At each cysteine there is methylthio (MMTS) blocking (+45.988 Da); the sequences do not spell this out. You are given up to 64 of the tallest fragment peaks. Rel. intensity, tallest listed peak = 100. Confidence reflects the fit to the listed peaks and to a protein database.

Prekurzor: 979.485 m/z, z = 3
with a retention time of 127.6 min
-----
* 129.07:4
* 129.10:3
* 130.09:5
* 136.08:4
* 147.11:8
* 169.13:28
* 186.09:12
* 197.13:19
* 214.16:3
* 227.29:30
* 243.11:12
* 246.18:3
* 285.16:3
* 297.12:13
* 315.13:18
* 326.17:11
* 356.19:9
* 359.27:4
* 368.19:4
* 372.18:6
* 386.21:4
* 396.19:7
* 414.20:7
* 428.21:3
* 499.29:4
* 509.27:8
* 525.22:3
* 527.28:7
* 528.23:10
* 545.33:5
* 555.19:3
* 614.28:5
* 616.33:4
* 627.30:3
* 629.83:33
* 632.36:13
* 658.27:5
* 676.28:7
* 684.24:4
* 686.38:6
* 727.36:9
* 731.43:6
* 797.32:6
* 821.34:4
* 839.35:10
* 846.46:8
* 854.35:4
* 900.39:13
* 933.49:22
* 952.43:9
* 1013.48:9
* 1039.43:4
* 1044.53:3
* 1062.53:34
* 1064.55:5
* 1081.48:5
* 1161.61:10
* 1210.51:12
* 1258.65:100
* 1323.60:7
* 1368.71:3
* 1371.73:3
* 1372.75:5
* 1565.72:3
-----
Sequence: EGQVLCYIEQ(+0.98)LGGQIPVESDVSGEIVK
Estimated confidence: 60%
Not ruled out: EGQVLCYIEQLGGQIPVESDVSGEIVK via the M+1 peak [35%]
The extra dalton could be deamidation or an isotope peak.
Annotation, assuming the first:
1258.65,y12
1062.53,y10
629.83,y12^2+
169.13,int PV-CO
933.49,y9
197.13,int PV
315.13,b3
632.36,y6
297.12,b3-H2O
186.09,int GQ
1210.51,b10
243.11,int GGQ
326.17,int PVE
1161.61,y11
839.35,b7
528.23,int PVESD
952.43,b8
356.19,int LGGQ
147.11,y1
509.27,b5-H2O
846.46,y8
1323.60,b11
414.20,b4
527.28,b5
676.28,b6
396.19,b4-H2O
372.18,int IEQ(+0.98)
686.38,y13^2+
731.43,y7
658.27,b6-H2O
1081.48,b9
130.09,y1-NH3
545.33,y5
136.08,imm. Y
386.21,a4
499.29,a5
359.27,y3
821.34,b7-H2O
246.18,y2
525.22,int VLCY
1371.73,y13
555.19,int CYIE
1565.72,b14
627.30,int PVESDV
129.10,y1-H2O
1044.53,y10-H2O
285.16,int GQV

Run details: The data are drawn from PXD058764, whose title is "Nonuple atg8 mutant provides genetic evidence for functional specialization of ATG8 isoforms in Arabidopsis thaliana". This one is from Arabidopsis thaliana. Proteins were subjected to digestion with trypsin. Measured on Orbitrap Exploris 480 (HCD).